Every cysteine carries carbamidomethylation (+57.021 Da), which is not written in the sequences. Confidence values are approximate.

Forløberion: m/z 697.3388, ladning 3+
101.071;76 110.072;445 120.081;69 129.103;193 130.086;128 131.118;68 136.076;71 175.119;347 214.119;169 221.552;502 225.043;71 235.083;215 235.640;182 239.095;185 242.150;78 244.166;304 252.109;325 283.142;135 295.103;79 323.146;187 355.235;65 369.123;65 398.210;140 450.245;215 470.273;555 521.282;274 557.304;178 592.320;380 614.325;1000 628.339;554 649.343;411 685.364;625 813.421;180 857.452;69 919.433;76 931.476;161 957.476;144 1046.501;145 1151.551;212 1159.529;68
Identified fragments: 614.33 y6 | 685.36 y7 | 470.27 y4 | 110.07 Imm-H | 649.34 b7 | 592.32 b6 | 175.12 y1 | 521.28 b5 | 450.25 b4 | 235.64 y4^2 | 813.42 y8 | 557.30 y5 | 214.12 b2 | 931.48 b10 | 1046.50 b11 | 957.48 y10 | 398.21 y8-18^2 | 283.14 int(PGQ) | 101.07 Imm-Q | 1159.53 y12
Rank 1: [Carbamyl]-GLVHAAGPGQDSGSQAGSPPTR
Match confidence: 99%
PTMs: carbamylation on the N-terminus
Mass error: +0.4 ppm
Share of listed intensity explained: 62%
Backbone bonds with an ion: 14 of 21

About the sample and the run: Derived from Homo sapiens. Recorded for this sample: material: bladder tissue; method: LC-MS/MS, Q Exactive HF. The protein sample was treated with trypsin for digestion. Tandem mass spectra were obtained by HCD.